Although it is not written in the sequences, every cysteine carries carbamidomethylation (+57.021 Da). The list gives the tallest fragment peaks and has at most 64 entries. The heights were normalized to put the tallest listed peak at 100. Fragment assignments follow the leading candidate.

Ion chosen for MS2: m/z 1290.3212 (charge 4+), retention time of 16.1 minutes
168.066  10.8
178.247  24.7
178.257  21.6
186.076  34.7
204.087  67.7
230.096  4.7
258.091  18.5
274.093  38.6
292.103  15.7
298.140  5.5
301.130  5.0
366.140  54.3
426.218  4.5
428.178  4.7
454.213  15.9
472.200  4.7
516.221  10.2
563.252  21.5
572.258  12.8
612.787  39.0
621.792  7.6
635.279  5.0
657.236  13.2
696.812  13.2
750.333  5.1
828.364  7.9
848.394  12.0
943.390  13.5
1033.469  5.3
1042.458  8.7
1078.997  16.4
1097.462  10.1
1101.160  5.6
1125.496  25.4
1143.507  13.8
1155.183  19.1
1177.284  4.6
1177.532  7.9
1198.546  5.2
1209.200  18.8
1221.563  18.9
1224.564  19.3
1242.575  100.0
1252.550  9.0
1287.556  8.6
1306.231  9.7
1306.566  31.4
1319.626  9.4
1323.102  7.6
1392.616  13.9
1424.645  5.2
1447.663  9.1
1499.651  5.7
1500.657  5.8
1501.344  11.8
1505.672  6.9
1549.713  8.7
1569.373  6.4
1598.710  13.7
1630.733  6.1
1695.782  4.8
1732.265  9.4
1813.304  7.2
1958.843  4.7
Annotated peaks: -
Suggested sequence: unidentified
Observed mass: 5157.256 Da

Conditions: Sample from Homo sapiens. Proteolytic enzyme: trypsin. Run on Orbitrap Fusion Lumos, fragmented with HCD.